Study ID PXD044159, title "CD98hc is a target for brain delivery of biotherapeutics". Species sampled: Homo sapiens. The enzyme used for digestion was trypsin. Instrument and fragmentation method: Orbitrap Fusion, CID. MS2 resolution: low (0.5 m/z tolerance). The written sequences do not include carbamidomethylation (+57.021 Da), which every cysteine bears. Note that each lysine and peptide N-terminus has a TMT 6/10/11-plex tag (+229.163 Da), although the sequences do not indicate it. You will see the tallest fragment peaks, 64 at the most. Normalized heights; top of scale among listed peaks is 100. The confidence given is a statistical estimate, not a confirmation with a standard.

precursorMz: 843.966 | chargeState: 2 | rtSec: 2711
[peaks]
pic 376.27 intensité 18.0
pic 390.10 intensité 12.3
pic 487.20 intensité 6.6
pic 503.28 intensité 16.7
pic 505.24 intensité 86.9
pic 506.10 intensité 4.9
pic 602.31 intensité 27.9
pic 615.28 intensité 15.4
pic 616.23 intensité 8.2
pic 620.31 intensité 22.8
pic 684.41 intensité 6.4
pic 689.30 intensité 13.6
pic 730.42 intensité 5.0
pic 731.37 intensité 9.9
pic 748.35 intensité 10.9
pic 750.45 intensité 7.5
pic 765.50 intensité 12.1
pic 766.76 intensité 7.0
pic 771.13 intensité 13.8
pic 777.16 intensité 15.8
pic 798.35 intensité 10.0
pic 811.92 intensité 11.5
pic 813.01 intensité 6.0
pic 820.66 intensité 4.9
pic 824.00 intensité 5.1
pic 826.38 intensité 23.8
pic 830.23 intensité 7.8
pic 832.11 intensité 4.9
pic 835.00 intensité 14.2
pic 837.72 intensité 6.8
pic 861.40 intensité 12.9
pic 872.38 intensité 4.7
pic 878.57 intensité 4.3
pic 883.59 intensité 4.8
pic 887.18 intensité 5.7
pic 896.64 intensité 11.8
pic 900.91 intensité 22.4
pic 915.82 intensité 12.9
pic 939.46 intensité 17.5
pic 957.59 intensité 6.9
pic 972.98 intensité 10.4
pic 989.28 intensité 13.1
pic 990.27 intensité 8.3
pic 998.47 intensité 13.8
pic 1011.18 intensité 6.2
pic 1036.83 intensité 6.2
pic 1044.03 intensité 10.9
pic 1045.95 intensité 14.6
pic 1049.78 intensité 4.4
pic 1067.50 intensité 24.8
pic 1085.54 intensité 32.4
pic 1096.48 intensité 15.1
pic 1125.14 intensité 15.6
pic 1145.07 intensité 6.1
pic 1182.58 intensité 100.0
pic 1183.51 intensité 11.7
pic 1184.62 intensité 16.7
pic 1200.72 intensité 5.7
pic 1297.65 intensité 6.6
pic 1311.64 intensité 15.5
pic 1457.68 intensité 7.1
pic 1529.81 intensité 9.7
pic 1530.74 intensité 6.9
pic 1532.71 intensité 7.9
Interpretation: CIVSHLQDEK
How sure: firm
Other candidates: none in contention
Intensity explained: 59%; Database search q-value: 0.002; Protein match: Laminin subunit beta-2 (LAMB2, P55268); Position in protein: 77-86; Neutral mass: 1685.917 Da; Cleavage: one end was not made by the enzyme; Order not shown by the fragments: none
Peak annotations: 376.27 y1 | 390.10 b1 | 487.20 y2-H2O | 503.28 b2 | 505.24 y2 | 506.10 y2 isotope | 602.31 b3 | 620.31 y3 | 689.30 b4 | 730.42 y4-H2O | 731.37 y4-NH3 | 748.35 y4 | 826.38 b5 | 835.00 precursor-H2O++ | 861.40 y5 | 939.46 b6 | 998.47 y6 | 1067.50 b7 | 1085.54 y7 | 1182.58 b8 | 1183.51 b8 isotope | 1184.62 y8 | 1297.65 y9 | 1311.64 b9